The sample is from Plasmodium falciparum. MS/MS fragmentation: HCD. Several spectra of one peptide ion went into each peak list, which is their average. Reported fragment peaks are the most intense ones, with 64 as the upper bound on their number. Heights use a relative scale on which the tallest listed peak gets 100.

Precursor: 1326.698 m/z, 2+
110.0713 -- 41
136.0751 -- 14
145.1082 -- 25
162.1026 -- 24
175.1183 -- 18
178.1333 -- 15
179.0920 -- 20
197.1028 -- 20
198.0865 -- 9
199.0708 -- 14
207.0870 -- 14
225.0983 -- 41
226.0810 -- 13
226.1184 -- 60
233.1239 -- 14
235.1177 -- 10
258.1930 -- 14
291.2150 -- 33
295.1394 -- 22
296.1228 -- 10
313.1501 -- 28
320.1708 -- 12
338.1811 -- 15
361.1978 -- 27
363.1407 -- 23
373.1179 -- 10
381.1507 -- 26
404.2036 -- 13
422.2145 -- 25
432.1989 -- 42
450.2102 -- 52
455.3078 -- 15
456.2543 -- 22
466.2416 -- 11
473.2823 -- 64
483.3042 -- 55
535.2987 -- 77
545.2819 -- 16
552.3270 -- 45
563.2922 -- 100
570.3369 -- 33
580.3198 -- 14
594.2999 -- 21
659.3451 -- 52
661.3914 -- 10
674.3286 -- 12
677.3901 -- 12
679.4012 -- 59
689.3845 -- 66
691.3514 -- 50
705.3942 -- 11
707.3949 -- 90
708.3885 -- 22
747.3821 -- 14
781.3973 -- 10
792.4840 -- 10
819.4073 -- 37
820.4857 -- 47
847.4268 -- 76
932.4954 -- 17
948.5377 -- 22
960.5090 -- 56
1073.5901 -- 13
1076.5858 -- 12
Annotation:
ion	m/z
y1	175.1183
y4	473.2823
y6	659.3451
y8	847.4268
y9	960.5090
y10	1073.5901
b1	258.1930
b3	483.3042
b4	570.3369
b5	707.3949
b6	820.4857
b7	948.5377
b8	1076.5858
y4-NH3	456.2543
b4-H2O	552.3270
b5-H2O	689.3845
b12-H2O++	781.3973
a3	455.3078
a5	679.4012
a6	792.4840
internal SH-CO	197.1028
internal SH-H2O	207.0870
internal SH	225.0983
internal PQ	226.1184
internal PQS-H2O	295.1394
internal PQS	313.1501
internal SHI-H2O	320.1708
internal SHI	338.1811
internal PQSH	450.2102
internal QSHI	466.2416
internal PQSHI	563.2922
internal PQSHIQ	691.3514
immonium H	110.0713
cleaved tag	145.1082
b5 iso1	708.3885
Plausible peptides:
* [+144.1021]-IPQSHIQQIC[+57.0215]ETILTSGENLAR (0.99)
Formula: C110[13C]3H190N33[15N]O37S; Intensity explained: 69%; Backbone bonds with an ion: 13 of 21